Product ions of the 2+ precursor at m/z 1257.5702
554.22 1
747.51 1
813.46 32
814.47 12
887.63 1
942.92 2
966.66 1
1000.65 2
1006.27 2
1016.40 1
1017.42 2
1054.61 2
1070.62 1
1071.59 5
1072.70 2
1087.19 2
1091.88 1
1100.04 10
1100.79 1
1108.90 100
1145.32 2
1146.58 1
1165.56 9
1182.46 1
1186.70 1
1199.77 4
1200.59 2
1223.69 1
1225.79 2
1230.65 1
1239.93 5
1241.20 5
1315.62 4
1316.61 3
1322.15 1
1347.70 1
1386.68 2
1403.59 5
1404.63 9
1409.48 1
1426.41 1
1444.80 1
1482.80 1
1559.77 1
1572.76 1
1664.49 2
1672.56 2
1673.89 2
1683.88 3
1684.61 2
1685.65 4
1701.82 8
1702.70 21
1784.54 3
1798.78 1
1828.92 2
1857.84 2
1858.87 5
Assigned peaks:
813.46 → y7
1071.59 → y9 +EE
1315.62 → y11 +DE
1857.84 → y16
1108.90 → y19²⁺ +PNF
1199.77 → b12
1701.82 → b16
1798.78 → b17 +P
1683.88 → b16-H2O
1684.61 → b16-NH3
1072.70 → y9 isotope
1316.61 → y11 isotope
Best hit: GGAIPNFGQNNEDEEEPPTEEIK
How sure: 0.90
Formula: C106H160N28O43; Theoretical neutral mass: 2513.1194 Da; Precursor mass error: +2.6 ppm; Explained intensity: 54%; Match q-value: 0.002; From protein: ATP-dependent protease ATPase subunit HslU (hslU, A6QGF4); Location: 159-181; Residues whose order the peaks leave open: G1-I4, P5-F7, G8-E12, D13-E14, P18-K23

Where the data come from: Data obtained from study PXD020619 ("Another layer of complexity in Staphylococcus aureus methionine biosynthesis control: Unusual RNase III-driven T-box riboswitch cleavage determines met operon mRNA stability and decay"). Origin (species): Staphylococcus aureus subsp. aureus str. Newman. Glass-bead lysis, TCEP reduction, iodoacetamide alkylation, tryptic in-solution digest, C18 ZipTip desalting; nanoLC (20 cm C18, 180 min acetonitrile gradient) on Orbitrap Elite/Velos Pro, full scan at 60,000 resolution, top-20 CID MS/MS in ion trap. Conditions of this sample: strain: Newman; material: cells; medium: chemically defined medium without methionine; treatment: methionine addition after methionine deprivation; dose: 10 mM methionine; time: 240 min after methionine addition; method: Orbitrap Elite, label-free. Peptides were generated by digestion with trypsin. Fragmentation | CID. Fragment masses are of low resolution, good to about 0.5 m/z.